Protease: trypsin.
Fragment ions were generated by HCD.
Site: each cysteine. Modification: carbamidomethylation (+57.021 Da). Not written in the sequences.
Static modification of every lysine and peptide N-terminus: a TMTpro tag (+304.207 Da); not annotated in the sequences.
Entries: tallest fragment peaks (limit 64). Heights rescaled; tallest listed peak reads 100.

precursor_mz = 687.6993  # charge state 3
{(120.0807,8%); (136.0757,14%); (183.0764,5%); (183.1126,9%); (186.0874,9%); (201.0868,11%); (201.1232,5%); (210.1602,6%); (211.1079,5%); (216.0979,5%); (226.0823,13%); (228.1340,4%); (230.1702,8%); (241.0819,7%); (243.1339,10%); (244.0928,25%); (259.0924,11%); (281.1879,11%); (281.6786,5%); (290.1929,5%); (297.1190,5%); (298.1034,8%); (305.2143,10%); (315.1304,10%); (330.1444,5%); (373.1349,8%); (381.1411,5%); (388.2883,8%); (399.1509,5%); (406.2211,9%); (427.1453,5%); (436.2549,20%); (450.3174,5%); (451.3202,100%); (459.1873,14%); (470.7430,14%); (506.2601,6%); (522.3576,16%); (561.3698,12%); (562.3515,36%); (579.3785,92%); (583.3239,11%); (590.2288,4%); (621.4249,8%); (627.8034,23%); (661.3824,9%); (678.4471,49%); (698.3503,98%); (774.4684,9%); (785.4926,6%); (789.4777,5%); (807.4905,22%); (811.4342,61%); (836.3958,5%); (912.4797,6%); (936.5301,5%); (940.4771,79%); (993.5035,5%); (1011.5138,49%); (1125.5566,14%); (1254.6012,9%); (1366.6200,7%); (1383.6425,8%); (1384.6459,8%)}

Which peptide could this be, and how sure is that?
1) MFDLEANEEVQK (high, 99%)

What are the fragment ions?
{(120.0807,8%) [imm F]; (136.0757,14%) [unassigned]; (183.0764,5%) [EA-H2O internal]; (183.1126,9%) [unassigned]; (186.0874,9%) [AN internal]; (201.0868,11%) [EA internal]; (201.1232,5%) [unassigned]; (210.1602,6%) [unassigned]; (211.1079,5%) [unassigned]; (216.0979,5%) [NE-CO internal]; (226.0823,13%) [NE-H2O internal]; (228.1340,4%) [VQ internal]; (230.1702,8%) [unassigned]; (241.0819,7%) [EE-H2O internal]; (243.1339,10%) [LE internal]; (244.0928,25%) [NE internal]; (259.0924,11%) [EE internal]; (281.1879,11%) [unassigned]; (281.6786,5%) [y2-NH3++]; (290.1929,5%) [y2++]; (297.1190,5%) [EAN-H2O internal]; (298.1034,8%) [unassigned]; (305.2143,10%) [whole tag]; (315.1304,10%) [EAN internal]; (330.1444,5%) [unassigned]; (373.1349,8%) [NEE internal]; (381.1411,5%) [unassigned]; (388.2883,8%) [unassigned]; (399.1509,5%) [unassigned]; (406.2211,9%) [unassigned]; (427.1453,5%) [unassigned]; (436.2549,20%) [b1+]; (450.3174,5%) [unassigned]; (451.3202,100%) [y1+]; (459.1873,14%) [unassigned]; (470.7430,14%) [unassigned]; (506.2601,6%) [unassigned]; (522.3576,16%) [unassigned]; (561.3698,12%) [y2-H2O+]; (562.3515,36%) [y2-NH3+]; (579.3785,92%) [y2+]; (583.3239,11%) [b2+]; (590.2288,4%) [unassigned]; (621.4249,8%) [unassigned]; (627.8034,23%) [unassigned]; (661.3824,9%) [unassigned]; (678.4471,49%) [y3+]; (698.3503,98%) [b3+]; (774.4684,9%) [unassigned]; (785.4926,6%) [unassigned]; (789.4777,5%) [y4-H2O+]; (807.4905,22%) [y4+]; (811.4342,61%) [b4+]; (836.3958,5%) [unassigned]; (912.4797,6%) [a5+]; (936.5301,5%) [y5+]; (940.4771,79%) [b5+]; (993.5035,5%) [b6-H2O+]; (1011.5138,49%) [b6+]; (1125.5566,14%) [b7+]; (1254.6012,9%) [b8+]; (1366.6200,7%) [b9-NH3+]; (1383.6425,8%) [b9+]; (1384.6459,8%) [b9+ isotope]}

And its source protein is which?
A-type potassium channel modulatory protein DPP6 (Dpp6, Q9Z218), residues 512 to 523.

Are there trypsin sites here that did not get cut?
None were missed.

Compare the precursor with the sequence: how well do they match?
The theoretical m/z is 687.6988, which gives an error of +0.7 ppm.

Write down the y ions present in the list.
y1, y2, y3, y4 and y5.